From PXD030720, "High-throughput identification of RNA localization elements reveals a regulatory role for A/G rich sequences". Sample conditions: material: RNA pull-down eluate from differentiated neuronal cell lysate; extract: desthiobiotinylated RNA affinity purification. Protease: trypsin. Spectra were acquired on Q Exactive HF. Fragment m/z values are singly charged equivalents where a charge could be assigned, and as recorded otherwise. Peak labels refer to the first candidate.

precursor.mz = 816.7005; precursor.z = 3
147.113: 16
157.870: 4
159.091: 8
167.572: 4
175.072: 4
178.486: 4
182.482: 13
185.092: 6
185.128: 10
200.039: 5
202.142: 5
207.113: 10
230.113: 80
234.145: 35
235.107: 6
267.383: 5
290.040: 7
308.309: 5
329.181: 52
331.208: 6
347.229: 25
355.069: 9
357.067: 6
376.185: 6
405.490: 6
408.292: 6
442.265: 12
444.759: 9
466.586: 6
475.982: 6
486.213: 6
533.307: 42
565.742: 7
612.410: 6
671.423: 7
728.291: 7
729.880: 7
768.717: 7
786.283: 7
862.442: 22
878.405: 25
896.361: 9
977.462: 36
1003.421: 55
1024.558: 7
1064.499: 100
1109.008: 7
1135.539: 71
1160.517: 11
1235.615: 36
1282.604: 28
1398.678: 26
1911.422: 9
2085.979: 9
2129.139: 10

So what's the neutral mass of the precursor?
The expression (m/z − 1.00728) × 3 evaluates to 2447.080 Da.

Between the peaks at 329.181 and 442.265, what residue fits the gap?
Between the peaks lies a gap of 113.084, matching leucine or isoleucine (L/I), for which the residue mass is 113.084.

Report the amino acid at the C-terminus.
K (lysine).

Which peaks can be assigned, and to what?
| m/z | ion |
|---|---|
| 147.113 | y1 |
| 159.091 | Imm-W |
| 230.113 | b2 |
| 234.145 | y2 |
| 329.181 | b3 |
| 347.229 | y3 |
| 442.265 | b4 |
| 533.307 | y4 |
| 862.442 | y7 |
| 977.462 | y8 |
| 1003.421 | b9 |
| 1064.499 | y9 |
| 1135.539 | y10 |
| 1282.604 | y11 |

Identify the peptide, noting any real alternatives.
TQVIDDESDYFASDSNQWLSK 0.99

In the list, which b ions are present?
b2, b3, b4 and b9.

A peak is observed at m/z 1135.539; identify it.
Peak m/z 1135.539 -> y10: the last 10 residues (ASDSNQWLSK), charge 1+.

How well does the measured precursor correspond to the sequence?
The theoretical value, m/z 816.6994, yields a relative error of +1.3 ppm.

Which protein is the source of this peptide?
Activating signal cointegrator 1 (Trip4, Q9QXN3), residues 280 to 300.